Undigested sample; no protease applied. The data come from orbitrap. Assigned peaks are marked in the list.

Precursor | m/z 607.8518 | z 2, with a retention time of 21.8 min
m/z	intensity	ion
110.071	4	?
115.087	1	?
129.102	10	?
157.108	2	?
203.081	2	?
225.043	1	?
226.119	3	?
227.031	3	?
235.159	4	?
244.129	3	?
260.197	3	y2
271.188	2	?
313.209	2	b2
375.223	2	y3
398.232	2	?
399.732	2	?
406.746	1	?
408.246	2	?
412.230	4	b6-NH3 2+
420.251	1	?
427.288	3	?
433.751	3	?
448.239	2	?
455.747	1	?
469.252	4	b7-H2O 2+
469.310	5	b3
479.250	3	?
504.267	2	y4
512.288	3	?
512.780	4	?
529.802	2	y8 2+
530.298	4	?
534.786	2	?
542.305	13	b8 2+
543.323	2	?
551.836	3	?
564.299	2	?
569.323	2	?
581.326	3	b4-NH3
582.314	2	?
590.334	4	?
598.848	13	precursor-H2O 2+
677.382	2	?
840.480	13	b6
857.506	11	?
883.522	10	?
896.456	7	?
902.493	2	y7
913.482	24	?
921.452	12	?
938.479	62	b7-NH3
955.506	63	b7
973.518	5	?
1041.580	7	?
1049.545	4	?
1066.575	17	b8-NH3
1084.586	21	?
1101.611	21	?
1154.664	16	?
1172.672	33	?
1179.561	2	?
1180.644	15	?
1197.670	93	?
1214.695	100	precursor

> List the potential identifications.
RRREIEDKL (0.99)

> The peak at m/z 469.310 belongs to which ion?
mz=469.310; ion=b3; description=the first 3 residues (RRR), charge 1+

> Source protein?
Exocyst complex component 7 (EXOC7, Q9UPT5), residues 10 to 18.